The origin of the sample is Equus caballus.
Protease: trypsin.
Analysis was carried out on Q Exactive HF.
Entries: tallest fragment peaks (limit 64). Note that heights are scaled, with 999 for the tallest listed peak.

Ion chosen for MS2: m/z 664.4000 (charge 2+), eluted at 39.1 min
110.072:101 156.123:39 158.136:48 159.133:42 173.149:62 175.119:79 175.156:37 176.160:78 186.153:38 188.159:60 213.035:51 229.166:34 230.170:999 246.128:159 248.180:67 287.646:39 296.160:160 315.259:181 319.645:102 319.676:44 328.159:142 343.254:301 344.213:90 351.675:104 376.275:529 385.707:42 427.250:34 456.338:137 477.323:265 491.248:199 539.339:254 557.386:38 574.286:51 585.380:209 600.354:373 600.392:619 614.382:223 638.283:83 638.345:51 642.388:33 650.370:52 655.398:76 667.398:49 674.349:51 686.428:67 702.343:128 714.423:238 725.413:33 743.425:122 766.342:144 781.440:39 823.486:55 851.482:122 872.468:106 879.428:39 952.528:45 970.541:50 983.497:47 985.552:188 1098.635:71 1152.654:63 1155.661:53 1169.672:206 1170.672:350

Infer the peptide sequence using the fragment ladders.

The uncharged mass of the precursor at m/z 664.4000 (2+) is 1326.785 Da.

y ions, from the C-terminus, starting at water plus a proton (19.018):
y1 376.275: +357.257 = K(+229.16)
y2 477.323: +101.048 = T
y3 614.382: +137.059 = H
y4 743.425: +129.043 = E
y5 872.468: +129.043 = E
y6 985.552: +113.084 = L/I
Gap from the last y ion to MH+: 342.24 = L/I with the terminal +229.16

b series, N-terminal residue first, counted from a proton (1.007):
b1 343.254: +342.247 = L/I with the terminal +229.16
b2 456.338: +113.084 = L/I
b3 585.380: +129.042 = E
b4 714.423: +129.043 = E
b5 851.482: +137.059 = H
b6 952.528: +101.046 = T
From the last b ion to the whole peptide (MH+, less water): 357.25 = K(+229.16)

Calculated mass 1326.791 Da; matched peptide [+229.1629]-LLEEHTK[+229.1629]. The mass differences alone cannot distinguish L from I.

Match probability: 99%
Ions assigned: 110.072 = imm. H, 230.170 = tag ion, 315.259 = a1+, 343.254 = b1+, 376.275 = y1+, 456.338 = b2+, 477.323 = y2+, 557.386 = a3+, 585.380 = b3+, 614.382 = y3+, 655.398 = precursor-H2O++, 686.428 = a4+, 714.423 = b4+, 725.413 = y4-H2O+, 743.425 = y4+, 823.486 = a5+, 851.482 = b5+, 872.468 = y5+, 952.528 = b6+, 985.552 = y6+
Probable co-eluting peptide: [+229.1629]-NM[+15.9949]M[+15.9949]QIQSDNQYK[+229.1629], 3+, precursor 664.00. Ions: 491.248 = b2+, 539.339 = y2+, 638.283 = b3+, 667.398 = y3+, 766.342 = b4+, 781.440 = y4+, 879.428 = b5+, 983.497 = y6+